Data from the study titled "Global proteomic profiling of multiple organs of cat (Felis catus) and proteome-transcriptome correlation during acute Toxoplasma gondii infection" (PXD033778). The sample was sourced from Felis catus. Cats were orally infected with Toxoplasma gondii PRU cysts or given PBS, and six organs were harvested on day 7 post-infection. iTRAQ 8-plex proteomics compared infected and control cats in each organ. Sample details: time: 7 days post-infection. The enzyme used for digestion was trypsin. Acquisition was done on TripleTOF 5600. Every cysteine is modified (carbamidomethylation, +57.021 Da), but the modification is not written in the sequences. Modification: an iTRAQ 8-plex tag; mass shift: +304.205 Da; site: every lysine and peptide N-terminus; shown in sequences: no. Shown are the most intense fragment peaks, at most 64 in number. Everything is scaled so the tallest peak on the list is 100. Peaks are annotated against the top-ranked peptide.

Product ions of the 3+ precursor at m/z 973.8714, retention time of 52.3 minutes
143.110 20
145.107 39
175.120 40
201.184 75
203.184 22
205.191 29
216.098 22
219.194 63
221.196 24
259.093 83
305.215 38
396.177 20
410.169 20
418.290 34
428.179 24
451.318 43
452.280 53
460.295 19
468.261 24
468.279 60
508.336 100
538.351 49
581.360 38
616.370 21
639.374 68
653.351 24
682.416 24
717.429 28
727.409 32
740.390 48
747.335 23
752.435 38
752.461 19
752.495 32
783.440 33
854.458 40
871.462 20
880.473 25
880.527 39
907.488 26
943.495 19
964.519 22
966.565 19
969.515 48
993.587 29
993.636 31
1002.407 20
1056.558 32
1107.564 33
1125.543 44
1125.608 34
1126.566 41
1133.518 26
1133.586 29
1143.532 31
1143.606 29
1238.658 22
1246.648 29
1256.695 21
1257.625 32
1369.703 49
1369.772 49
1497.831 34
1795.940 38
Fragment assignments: 451.318 -> y1; 508.336 -> y2; 639.374 -> y3; 752.461 -> y4; 880.527 -> y5; 468.279 -> b1; 581.360 -> b2; 682.416 -> b3; 783.440 -> b4; 969.515 -> b6; 1056.558 -> b7; 1143.606 -> b8; 1369.772 -> b10; 1497.831 -> b11; 1238.658 -> b9-H2O; 1795.940 -> b14-H2O; 305.215 -> cleaved tag
Assignment: YLTTADSSLLQTNTLLQLMGK, 0.99
Elemental formula: C115[13C]14H219N31[15N]2O40S
Precursor mass error: -11.1 ppm
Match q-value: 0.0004
Species: Felis catus
Precursor neutral mass: 2918.592 Da
Order not shown by the fragments: A5-D6, T12-L16